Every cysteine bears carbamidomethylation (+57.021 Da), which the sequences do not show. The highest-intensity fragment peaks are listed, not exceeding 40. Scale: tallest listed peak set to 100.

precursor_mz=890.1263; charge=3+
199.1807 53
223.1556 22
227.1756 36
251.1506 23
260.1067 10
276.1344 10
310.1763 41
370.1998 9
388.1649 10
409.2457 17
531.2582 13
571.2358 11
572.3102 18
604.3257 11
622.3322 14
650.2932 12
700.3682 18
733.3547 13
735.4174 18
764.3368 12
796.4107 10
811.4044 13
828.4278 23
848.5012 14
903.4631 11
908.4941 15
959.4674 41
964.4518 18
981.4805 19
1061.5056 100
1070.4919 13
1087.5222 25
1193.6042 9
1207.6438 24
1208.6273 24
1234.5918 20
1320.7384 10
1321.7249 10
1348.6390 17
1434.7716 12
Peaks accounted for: y2+ +YK = 310.1763, y3+ +V = 409.2457, y4+ +Y = 572.3102, y5+ +Q = 700.3682, y6+ +Q = 828.4278, y7+ +M = 959.4674, y8+ +Q = 1087.5222, y9+ +F = 1234.5918, y10+ +N = 1348.6390, b2+ +LL = 227.1756, b7+ = 735.4174, b8+ +L = 848.5012, b12+ = 1207.6438, b12++ = 604.3257, b13+ +L = 1320.7384, b14+ +N = 1434.7716, y6-NH3+ = 811.4044, y8-NH3+ = 1070.4919, a2+ = 199.1807, int. QM = 260.1067, int. FQ = 276.1344, int. QMQ = 388.1649
Matches:
1) LLATQAHLGSTNLNFQMQQYVYK - confident, 99%
Elemental formula: C120H186N32O35S
Backbone bonds with an ion: 13 of 22
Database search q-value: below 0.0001
Measured neutral mass: 2667.357 Da
Probably mixed in: HIHLQLVNIHMAASHLPESEQIPSLNSMEQR, charge 4, m/z 890.71; its peaks: b2+ = 251.1506, y5+ = 650.2932, y6+ = 764.3368, y8+ = 964.4518, y9+ = 1061.5056

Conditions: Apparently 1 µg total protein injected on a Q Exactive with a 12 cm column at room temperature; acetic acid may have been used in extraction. Proteolysis: trypsin. Fragmentation type: HCD.